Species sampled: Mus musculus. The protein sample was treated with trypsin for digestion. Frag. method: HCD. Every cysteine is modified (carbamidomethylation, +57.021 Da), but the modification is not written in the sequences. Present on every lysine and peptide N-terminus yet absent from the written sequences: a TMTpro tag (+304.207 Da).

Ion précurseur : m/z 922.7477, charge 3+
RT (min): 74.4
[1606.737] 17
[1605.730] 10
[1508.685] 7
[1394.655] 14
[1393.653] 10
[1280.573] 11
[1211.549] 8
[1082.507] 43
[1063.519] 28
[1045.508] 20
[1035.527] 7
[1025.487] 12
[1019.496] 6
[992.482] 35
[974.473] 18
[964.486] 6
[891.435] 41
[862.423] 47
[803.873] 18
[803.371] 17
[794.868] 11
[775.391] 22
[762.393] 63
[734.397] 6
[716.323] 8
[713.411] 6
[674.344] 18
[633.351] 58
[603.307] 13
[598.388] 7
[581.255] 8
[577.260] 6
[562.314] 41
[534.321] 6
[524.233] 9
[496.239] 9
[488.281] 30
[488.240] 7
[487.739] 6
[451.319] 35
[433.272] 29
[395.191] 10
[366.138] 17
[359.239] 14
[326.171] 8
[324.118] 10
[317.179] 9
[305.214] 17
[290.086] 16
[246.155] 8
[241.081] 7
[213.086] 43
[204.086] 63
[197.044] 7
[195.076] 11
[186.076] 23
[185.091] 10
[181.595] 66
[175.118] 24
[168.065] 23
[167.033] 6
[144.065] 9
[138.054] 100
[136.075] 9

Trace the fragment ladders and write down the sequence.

A neutral mass of 2765.221 Da follows from the precursor at m/z 922.7477 with charge 3+.

y ladder from the C-terminus, baseline water + proton = 19.018:
y1 175.118: +156.100 = R
y2 246.155: +71.037 = A
y3 359.239: +113.084 = L/I
y4 488.281: +129.042 = E
y5 603.307: +115.026 = D
y6 674.344: +71.037 = A
y7 775.391: +101.047 = T
y8 862.423: +87.032 = S
y9 1025.487: +163.064 = Y
y10 1082.507: +57.020 = G
y11 1211.549: +129.042 = E
The whole peptide (MH+) lies 1554.68 above the last y ion, matching a gap (residues unknown)

b ions read from the N-terminal end; the starting point is a proton (1.007):
b1 433.272: +432.265 = Q with the terminal +304.21
b2 562.314: +129.042 = E
b3 633.351: +71.037 = A
b4 762.393: +129.042 = E
b5 891.435: +129.042 = E
b6 992.482: +101.047 = T
b7 1063.519: +71.037 = A

Joining the ladders at b 1063.519 and y 1211.549: 492.17 = a gap (residues unknown)

That gives QEAEETA[492.17 Da]EGYSTADELAR; these steps do not settle the rest. L is written for L/I.

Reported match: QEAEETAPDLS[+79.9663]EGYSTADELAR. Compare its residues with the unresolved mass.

The gap of 492.17 is PDLS[+79.9663], calculated 492.162.
Total: 2765.224 Da calculated, 2765.221 Da from the precursor.

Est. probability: 0.99
Assigned peaks: 136.075 [immonium Y] | 175.118 [y1] | 185.091 [PD-CO internal] | 213.086 [PD internal] | 246.155 [y2] | 305.214 [cleaved tag] | 326.171 [PDL internal] | 359.239 [y3] | 433.272 [b1] | 488.281 [y4] | 534.321 [a2] | 562.314 [b2] | 603.307 [y5] | 633.351 [b3] | 674.344 [y6] | 734.397 [a4] | 762.393 [b4] | 775.391 [y7] | 803.371 [y15-H3PO4^2] | 803.873 [y15-H3PO4^2 iso1] | 862.423 [y8] | 891.435 [b5] | 964.486 [a6] | 974.473 [b6-H2O] | 992.482 [b6] | 1025.487 [y9] | 1035.527 [a7] | 1045.508 [b7-H2O] | 1063.519 [b7] | 1082.507 [y10] | 1211.549 [y11] | 1280.573 [y12-H3PO4] | 1393.653 [y13-H3PO4] | 1394.655 [y13-H3PO4 iso1] | 1508.685 [y14-H3PO4] | 1605.730 [y15-H3PO4] | 1606.737 [y15-H3PO4 iso1]